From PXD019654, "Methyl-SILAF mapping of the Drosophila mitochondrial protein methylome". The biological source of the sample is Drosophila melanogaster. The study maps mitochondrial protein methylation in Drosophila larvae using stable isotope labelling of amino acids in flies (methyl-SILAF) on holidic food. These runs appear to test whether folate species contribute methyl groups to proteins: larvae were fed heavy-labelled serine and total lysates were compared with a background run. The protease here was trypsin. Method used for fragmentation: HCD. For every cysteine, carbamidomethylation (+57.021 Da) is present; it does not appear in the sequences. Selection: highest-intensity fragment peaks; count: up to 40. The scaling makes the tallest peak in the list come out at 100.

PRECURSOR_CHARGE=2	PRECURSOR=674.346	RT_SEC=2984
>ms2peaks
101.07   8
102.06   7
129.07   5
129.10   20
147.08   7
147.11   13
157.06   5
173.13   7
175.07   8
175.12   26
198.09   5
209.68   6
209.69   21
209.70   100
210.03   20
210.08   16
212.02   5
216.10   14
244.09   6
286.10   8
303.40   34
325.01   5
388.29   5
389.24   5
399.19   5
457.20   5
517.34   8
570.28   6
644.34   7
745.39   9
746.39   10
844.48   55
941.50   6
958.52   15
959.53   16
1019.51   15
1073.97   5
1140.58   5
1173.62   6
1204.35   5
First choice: SSSQNPTEELKK
Posterior probability: 99%
Other contenders: nothing close
PTMs: none
Calculated monoisotopic mass: 1346.6678 Da
Intensity explained: 36%
Bond coverage: 6 of 11
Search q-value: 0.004
Organism: Drosophila melanogaster
Observed mass: 1346.677 Da
Order not shown by the fragments: S3-Q4, P6-E8, L10-K11
Peak assignments: imm. Q at 101.07 | imm. E at 102.06 | y1-H2O+ at 129.10 | a2+ at 147.08 | y1+ at 147.11 | b2-H2O+ at 157.06 | b2+ at 175.07 | b3-H2O+ at 244.09 | y3+ at 388.29 | internal-PTEE at 457.20 | y4+ at 517.34 | internal-PTEEL at 570.28 | y7+ at 844.48 | y8-NH3+ at 941.50 | y8+ at 958.52 | y8+ iso1 at 959.53 | y10+ at 1173.62